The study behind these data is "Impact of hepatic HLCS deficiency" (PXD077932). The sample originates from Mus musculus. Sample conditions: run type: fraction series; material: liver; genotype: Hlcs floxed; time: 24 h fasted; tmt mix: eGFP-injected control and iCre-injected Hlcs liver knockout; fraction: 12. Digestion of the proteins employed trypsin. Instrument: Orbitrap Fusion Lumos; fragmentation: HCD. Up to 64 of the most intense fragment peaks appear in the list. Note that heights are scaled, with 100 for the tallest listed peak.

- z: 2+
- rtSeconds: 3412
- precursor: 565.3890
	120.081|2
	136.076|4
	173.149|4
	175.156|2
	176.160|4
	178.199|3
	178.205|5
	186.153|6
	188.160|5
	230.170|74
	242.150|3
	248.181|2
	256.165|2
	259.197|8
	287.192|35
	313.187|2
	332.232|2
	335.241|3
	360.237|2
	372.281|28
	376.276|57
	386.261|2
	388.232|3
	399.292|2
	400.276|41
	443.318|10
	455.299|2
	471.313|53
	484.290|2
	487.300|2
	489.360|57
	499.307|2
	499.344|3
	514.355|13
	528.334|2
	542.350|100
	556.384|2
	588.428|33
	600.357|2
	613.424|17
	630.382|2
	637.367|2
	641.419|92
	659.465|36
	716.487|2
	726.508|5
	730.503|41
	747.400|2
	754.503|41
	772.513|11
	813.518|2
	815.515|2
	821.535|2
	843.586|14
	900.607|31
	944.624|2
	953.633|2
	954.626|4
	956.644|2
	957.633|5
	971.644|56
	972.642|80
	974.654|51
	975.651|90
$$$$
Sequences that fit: {"(tmt)-GLAAVLK(tmt)": "99%"}
Mods: a TMT 6/10/11-plex tag on the N-terminus and a TMT 6/10/11-plex tag on K7 | Mass error: -0.2 ppm | Share of listed intensity explained: 65% | Cleavages seen: 6 of 6 | Species: Mus musculus
Matched peaks: intact tag (230.170); AAV internal (242.150); LAA internal (256.165); a1 (259.197); b1 (287.192); a2 (372.281); y1 (376.276); b2 (400.276); a3 (443.318); b3 (471.313); y2 (489.360); a4 (514.355); b4 (542.350); precursor-H2O(2+) (556.384); y3 (588.428); a5 (613.424); b5 (641.419); y4 (659.465); a6 (726.508); y5 (730.503); b6 (754.503); y6 (843.586)